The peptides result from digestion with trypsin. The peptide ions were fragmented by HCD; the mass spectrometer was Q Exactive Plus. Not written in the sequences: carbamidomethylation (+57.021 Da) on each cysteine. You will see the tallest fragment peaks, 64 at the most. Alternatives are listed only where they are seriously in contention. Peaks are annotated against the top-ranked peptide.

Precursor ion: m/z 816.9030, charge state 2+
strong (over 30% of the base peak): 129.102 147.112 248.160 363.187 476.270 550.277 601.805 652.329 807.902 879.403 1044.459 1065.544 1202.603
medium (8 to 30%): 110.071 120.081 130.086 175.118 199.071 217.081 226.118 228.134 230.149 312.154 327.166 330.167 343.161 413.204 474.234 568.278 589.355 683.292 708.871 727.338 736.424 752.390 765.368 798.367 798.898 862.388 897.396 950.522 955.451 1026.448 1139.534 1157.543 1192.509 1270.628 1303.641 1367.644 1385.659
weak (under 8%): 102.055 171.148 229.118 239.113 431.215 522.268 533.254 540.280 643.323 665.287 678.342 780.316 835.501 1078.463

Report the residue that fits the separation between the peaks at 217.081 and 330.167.
The match is leucine or isoleucine (L/I): gap 113.086, residue mass 113.084.

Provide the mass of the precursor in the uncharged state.
Neutral mass: 1631.791 Da; formula: (m/z − 1.00728) × 2.

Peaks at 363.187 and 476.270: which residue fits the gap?
The peaks are 113.083 apart, matching leucine or isoleucine (L/I) with residue mass 113.084.

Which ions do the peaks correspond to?
147.112 y1 +K
248.160 y2 +T
363.187 y3 +D
476.270 y4 +L
589.355 y5 +I
736.424 y6 +F
835.501 y7 +V
950.522 y8 +D
1065.544 y9 +D
1202.603 y10 +H
601.805 y10^2+
1303.641 y11 +T
652.329 y11^2+
708.871 y12^2+ +L
752.390 y13^2+ +S
217.081 b2 +ES
330.167 b3 +L
431.215 b4 +T
568.278 b5 +H
683.292 b6 +D
897.396 b8 +DV
1044.459 b9 +F
1157.543 b10 +I
1270.628 b11 +L
1385.659 b12 +D
129.102 y1-H2O
130.086 y1-NH3
230.149 y2-H2O
643.323 y11-H2O^2+
199.071 b2-H2O
312.154 b3-H2O
413.204 b4-H2O
665.287 b6-H2O
780.316 b7-H2O
1026.448 b9-H2O
1139.534 b10-H2O
1367.644 b12-H2O
102.055 a1
540.280 a5
807.902 parent-H2O^2+
229.118 internal LD
239.113 internal TH
110.071 imm(H)
120.081 imm(F)

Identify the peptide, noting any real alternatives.
ESLTHDDVFILDTK [probable]

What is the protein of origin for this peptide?
Gelsolin-like domain-containing protein (Mp_7g09750, A0AAF6BXV9), residues 158 to 171 (shared; other genes: 1).